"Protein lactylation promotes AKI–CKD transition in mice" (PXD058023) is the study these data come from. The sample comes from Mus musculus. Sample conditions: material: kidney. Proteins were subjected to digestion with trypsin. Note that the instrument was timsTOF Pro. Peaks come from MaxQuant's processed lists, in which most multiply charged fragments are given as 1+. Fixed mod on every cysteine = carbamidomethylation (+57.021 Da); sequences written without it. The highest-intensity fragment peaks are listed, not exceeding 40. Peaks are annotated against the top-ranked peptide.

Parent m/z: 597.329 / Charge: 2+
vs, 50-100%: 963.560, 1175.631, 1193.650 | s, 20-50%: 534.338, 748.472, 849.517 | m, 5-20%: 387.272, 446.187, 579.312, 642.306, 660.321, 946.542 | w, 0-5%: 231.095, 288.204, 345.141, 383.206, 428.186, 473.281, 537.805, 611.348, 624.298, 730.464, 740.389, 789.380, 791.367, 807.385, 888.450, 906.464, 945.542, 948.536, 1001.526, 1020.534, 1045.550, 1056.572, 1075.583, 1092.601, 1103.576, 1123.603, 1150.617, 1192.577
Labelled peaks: 288.20 y(2), 387.27 y(3), 534.34 y(4), 748.47 y(5), 849.52 y(6), 963.56 y(7), 1092.60 y(8), 231.10 b(2), 345.14 b(3), 446.19 b(4), 660.32 b(5), 807.39 b(6), 906.46 b(7), 945.54 y(7)-H2O, 946.54 y(7)-NH3, 473.28 y(7)-H2O++, 1075.58 y(8)-NH3, 537.81 y(8)-H2O++, 642.31 b(5)-H2O, 789.38 b(6)-H2O, 888.45 b(7)-H2O, 1001.53 b(8)-H2O, 1193.65 prec
Proposed peptide: TENTK[+86.0368]FVLR
Reliability: 90%
Runners-up: none close
Mods: hydroxyisobutyrylation on K5; Formula: C53H88N14O17; Monoisotopic mass: 1192.6452 Da; Share of listed intensity explained: 80%; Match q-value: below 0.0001; From protein: Unconventional myosin-VI (Myo6, Q64331); Position in protein: 158-166; Protein's organism: Mus musculus